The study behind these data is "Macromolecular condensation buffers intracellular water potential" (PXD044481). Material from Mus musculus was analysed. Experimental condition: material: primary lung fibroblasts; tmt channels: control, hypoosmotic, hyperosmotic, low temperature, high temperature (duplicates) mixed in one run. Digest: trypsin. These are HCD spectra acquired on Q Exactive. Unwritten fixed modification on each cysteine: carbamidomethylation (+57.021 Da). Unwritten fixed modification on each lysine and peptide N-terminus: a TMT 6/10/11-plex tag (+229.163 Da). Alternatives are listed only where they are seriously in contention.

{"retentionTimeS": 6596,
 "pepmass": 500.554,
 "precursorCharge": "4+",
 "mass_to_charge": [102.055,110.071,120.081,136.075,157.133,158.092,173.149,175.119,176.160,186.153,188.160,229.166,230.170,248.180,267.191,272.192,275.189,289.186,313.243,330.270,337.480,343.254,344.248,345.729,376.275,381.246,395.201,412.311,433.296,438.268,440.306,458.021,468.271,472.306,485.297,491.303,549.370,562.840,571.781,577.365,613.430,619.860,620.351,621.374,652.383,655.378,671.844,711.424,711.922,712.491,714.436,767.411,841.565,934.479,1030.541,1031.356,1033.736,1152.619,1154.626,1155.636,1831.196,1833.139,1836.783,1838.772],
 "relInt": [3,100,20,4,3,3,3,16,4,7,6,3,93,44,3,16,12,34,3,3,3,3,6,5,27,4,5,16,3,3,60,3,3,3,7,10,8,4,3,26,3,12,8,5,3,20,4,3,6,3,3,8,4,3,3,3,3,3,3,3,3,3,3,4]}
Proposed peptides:
#1 PLHLANKFEDK 0.99
Intensity explained: 67%
Cleavages seen: 9 of 10
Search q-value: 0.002
Species: Mus musculus
Neutral mass: 1998.187 Da
Stretches of unproven order: P1-L2
Explained peaks:
110.07 imm(H)
230.17 whole tag
440.31 b2
289.19 b3++
376.28 y1
577.37 b3
120.08 imm(F)
655.38 y7++
412.31 a2
619.86 y6++
491.30 y2
620.35 y3
549.37 a3
767.41 y4
711.92 y8++
345.73 b4++
381.25 b5++
562.84 y5++
438.27 b6++
472.31 internal NK
102.06 imm(E)